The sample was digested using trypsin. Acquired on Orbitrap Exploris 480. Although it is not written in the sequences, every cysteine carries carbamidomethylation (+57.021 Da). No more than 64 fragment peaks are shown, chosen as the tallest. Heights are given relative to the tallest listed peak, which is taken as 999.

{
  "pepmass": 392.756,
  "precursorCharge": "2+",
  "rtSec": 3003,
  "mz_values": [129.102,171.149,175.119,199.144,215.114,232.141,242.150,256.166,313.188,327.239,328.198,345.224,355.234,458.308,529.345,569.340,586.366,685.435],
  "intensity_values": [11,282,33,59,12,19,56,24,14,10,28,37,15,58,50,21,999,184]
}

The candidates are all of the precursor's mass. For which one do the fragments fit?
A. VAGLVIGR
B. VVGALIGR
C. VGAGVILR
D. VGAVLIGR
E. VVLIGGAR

B, sequence VVGALIGR.

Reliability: very high, 99%
Peak labels:
171.15 → a2
175.12 → y1
199.14 → b2
215.11 → y2-NH3
232.14 → y2
242.15 → int(GAL)
256.17 → b3
328.20 → y3-NH3
345.22 → y3
355.23 → int(GALI)
458.31 → y4
529.35 → y5
569.34 → y6-NH3
586.37 → y6
685.44 → y7